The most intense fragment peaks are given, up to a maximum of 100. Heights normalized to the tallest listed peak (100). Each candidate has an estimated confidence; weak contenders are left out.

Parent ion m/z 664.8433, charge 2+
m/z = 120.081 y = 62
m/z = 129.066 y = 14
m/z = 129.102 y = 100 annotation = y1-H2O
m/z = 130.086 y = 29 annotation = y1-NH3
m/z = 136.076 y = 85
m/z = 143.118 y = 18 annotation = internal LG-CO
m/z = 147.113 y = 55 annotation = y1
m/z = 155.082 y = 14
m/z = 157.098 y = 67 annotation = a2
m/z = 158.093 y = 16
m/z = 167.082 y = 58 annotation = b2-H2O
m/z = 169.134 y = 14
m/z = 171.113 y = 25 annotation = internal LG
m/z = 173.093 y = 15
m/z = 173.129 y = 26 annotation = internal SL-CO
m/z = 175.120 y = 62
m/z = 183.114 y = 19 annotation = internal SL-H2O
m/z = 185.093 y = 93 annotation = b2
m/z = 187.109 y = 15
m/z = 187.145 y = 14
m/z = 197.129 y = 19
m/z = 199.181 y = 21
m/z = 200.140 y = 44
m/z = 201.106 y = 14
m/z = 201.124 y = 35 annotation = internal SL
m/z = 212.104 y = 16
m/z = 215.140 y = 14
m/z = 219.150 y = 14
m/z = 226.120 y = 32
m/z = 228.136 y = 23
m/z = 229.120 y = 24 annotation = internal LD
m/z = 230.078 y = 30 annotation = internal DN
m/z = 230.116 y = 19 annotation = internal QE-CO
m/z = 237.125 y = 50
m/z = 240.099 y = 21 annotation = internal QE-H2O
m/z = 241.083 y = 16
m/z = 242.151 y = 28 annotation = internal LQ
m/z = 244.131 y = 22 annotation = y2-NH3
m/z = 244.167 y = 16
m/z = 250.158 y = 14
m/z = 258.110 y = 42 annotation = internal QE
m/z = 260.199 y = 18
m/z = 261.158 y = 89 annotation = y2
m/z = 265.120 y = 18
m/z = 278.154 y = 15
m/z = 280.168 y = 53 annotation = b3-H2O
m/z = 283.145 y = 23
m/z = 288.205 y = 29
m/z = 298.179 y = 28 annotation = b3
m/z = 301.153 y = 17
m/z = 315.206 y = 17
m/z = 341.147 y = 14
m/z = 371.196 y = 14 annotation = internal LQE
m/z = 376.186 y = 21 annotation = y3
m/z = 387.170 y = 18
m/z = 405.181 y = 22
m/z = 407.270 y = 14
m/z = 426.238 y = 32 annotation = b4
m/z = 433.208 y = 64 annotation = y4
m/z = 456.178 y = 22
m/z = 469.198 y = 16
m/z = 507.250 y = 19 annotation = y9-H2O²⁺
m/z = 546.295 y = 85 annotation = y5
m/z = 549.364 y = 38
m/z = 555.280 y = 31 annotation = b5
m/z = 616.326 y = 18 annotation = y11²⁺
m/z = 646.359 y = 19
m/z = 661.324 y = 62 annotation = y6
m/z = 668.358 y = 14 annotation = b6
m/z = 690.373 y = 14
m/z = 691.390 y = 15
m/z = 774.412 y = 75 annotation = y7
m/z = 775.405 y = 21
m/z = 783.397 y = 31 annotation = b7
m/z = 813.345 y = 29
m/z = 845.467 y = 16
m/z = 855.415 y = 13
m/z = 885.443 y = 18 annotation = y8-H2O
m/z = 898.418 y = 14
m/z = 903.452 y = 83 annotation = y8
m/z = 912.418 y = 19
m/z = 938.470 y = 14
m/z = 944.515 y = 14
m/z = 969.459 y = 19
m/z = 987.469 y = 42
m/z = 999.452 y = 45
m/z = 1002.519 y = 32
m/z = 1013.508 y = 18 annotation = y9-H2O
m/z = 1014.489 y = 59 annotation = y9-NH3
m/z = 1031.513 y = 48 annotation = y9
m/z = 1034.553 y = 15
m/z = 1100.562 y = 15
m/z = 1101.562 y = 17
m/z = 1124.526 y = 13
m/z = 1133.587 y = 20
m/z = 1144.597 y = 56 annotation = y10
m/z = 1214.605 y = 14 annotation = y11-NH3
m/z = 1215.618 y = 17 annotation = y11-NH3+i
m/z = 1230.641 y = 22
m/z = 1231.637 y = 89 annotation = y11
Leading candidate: PSLQELDLGDNK
ID confidence: 0.99
Modifications: none | Theoretical neutral mass: 1327.6620 Da | Precursor error: +7.6 ppm | Matched intensity: 57% | Cleavages seen: 11 of 11 | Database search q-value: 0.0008 | Species: Zalophus californianus | Precursor neutral mass: 1327.672 Da | Stretches of unproven order: none

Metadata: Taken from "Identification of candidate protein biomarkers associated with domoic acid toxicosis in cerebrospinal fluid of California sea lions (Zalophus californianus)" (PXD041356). The biological source of the sample is Zalophus californianus. Recorded for this sample: material: cerebrospinal fluid; setting: stranded animals in rehabilitation, collected post-mortem. The peptides result from digestion with trypsin. Acquired on Orbitrap Fusion Lumos.